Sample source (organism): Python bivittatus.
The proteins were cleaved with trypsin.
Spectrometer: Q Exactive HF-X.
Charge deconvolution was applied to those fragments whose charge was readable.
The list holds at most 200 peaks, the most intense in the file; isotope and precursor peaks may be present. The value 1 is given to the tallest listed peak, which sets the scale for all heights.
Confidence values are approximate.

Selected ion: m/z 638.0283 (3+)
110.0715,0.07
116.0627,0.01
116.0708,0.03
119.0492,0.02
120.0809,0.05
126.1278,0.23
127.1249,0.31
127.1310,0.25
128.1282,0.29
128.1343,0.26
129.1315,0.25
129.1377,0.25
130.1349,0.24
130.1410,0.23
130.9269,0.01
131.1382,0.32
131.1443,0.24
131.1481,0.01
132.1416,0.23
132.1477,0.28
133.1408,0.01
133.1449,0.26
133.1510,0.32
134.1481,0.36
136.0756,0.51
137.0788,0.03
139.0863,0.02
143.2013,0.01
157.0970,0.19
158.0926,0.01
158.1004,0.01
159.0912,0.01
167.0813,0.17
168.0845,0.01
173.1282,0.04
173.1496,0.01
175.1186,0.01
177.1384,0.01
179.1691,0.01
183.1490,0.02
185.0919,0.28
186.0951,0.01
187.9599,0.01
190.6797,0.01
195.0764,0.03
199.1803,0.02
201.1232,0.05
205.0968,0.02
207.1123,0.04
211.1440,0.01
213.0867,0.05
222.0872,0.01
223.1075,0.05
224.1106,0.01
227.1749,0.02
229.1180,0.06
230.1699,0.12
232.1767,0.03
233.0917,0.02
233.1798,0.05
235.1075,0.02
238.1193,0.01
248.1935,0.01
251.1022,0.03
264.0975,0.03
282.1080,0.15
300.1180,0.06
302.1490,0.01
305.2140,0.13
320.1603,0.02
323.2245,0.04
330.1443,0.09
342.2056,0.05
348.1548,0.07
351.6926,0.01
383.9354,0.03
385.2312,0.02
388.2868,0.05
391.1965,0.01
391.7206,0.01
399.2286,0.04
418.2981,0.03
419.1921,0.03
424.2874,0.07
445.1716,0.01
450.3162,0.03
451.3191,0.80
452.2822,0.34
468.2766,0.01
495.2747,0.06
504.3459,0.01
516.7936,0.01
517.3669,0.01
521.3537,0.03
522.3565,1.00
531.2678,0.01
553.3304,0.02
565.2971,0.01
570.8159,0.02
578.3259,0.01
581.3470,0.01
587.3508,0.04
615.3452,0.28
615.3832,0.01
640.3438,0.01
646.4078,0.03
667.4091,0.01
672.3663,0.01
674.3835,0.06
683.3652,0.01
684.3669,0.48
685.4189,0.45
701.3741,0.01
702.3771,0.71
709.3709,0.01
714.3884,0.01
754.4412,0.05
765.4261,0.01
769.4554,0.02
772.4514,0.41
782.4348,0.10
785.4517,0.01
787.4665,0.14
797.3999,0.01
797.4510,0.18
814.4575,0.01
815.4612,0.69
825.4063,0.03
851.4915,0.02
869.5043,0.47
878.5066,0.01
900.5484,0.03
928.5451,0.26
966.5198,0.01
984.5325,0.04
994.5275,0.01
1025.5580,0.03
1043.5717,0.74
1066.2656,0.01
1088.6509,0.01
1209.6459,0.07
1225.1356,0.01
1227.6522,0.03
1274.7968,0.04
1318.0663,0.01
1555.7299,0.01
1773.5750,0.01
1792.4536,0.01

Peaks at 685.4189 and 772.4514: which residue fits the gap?
The interval measures 87.0325 and matches serine (S), residue mass 87.0320.

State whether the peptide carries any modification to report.
Yes, record a TMTpro tag on the N-terminus and a TMTpro tag on K11.

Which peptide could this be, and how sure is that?
1) [TMTpro]-FYSLLDPSYAK[TMTpro] (99%)

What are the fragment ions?
mz,ion
451.3191,y1
522.3565,y2
685.4189,y3
772.4514,y4
869.5043,y5
984.5325,y6
452.2822,b1
615.3452,b2
702.3771,b3
815.4612,b4
928.5451,b5
1043.5717,b6
1227.6522,b8
504.3459,y2-H2O
667.4091,y3-H2O
754.4412,y4-H2O
851.4915,y5-H2O
966.5198,y6-H2O
684.3669,b3-H2O
797.4510,b4-H2O
1025.5580,b6-H2O
1209.6459,b8-H2O
424.2874,a1
587.3508,a2
674.3835,a3
787.4665,a4
900.5484,a5
157.0970,PS-CO internal
167.0813,PS-H2O internal
173.1282,SL-CO internal
185.0919,PS internal
199.1803,LL-CO internal
201.1232,SL internal
207.1123,YA-CO internal
213.0867,DP internal
223.1075,YS-CO internal
227.1749,LL internal
229.1180,LD internal
233.0917,YS-H2O internal
235.1075,YA internal
251.1022,YS internal
282.1080,DPS-H2O internal
300.1180,DPS internal
330.1443,PSY-H2O internal
348.1548,PSY internal
419.1921,PSYA internal
120.0809,imm. F
136.0756,imm. Y
305.2140,cleaved tag
126.1278,tag reporter
127.1249,tag reporter
127.1310,tag reporter
128.1282,tag reporter
128.1343,tag reporter
129.1315,tag reporter
129.1377,tag reporter
130.1349,tag reporter
130.1410,tag reporter
131.1382,tag reporter
131.1443,tag reporter
131.1481,tag reporter
132.1416,tag reporter
132.1477,tag reporter
133.1408,tag reporter
133.1449,tag reporter
133.1510,tag reporter
134.1481,tag reporter
137.0788,imm. Y M+1
158.1004,PS-CO internal M+1
168.0845,PS-H2O internal M+1
186.0951,PS internal M+1
224.1106,YS-CO internal M+1

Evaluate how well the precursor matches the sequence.
A theoretical m/z of 638.0286 puts the error at -0.4 ppm.

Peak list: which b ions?
b1, b2, b3, b4, b5, b6 and b8.

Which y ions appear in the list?
y1, y2, y3, y4, y5 and y6.

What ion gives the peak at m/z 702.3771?
The peak at m/z 702.3771 is the ion b3, which here means the first 3 residues (FYS), charge 1+.